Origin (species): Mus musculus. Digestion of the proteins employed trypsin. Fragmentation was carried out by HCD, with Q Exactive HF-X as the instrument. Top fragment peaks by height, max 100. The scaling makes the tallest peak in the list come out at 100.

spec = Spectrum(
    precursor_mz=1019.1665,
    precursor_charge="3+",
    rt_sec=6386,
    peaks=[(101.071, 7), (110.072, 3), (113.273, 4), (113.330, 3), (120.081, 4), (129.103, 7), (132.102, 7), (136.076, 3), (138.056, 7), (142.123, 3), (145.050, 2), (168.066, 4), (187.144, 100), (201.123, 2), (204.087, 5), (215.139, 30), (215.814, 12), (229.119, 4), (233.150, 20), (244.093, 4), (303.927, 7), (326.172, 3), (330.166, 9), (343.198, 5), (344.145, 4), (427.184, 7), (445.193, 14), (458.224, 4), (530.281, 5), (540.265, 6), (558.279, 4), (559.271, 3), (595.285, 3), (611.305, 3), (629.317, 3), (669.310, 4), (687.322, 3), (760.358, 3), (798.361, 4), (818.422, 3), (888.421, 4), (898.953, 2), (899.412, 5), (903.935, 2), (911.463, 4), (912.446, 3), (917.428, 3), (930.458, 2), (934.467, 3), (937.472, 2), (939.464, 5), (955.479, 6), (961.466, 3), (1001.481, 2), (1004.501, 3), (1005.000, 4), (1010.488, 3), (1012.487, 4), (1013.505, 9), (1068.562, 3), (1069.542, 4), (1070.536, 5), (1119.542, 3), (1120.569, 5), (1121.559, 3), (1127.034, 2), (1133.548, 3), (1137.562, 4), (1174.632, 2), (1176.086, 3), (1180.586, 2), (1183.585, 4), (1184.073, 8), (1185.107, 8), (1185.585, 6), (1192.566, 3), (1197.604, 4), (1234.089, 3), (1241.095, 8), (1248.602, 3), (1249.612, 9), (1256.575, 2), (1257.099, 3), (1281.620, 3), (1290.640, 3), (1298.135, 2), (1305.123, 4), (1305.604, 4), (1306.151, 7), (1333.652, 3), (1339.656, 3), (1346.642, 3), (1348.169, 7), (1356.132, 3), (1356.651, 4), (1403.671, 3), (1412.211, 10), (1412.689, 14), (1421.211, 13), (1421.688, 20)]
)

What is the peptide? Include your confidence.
{"TIDDLEETLASAKEENVEIHQTLDQTL": 0.99}

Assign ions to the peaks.
a2 (187.144) | b2 (215.139) | y2 (233.150) | b4 (445.193) | y25-17^2 (1412.689) | y25^2 (1421.211) | b3 (330.166) | y22^2 (1249.612) | y18^2 (1013.505) | y21^2 (1185.107) | y22-17^2 (1241.095) | y1 (132.102) | b4-18 (427.184) | imm. Q (101.071) | b24^2 (1348.169) | y23^2 (1306.151) | y8 (955.479) | b5-18 (540.265) | y20^2 (1120.569) | b8-18 (899.412) | a5 (530.281) | y3-18 (343.198) | y18-17^2 (1005.000) | y10 (1197.604) | b6-18 (669.310) | b21^2 (1183.585) | int. EN (244.093) | y4-18 (458.224) | int. IDD (344.145) | int. ID (229.119) | b9-18 (1012.487) | b7-18 (798.361) | b5 (558.279) | b25-17^2 (1403.671) | b20^2 (1119.542) | b6 (687.322) | b24-17^2 (1339.656) | y16^2 (934.467) | y9 (1068.562) | b23-18^2 (1281.620) | imm. H (110.072) | y21-18^2 (1176.086) | y18-18^2 (1004.501) | b23^2 (1290.640) | b8 (917.428) | y7 (818.422) | b22^2 (1234.089) | y8-18 (937.472) | int. ID-28 (201.123) | y15^2 (898.953) | y10-17 (1180.586)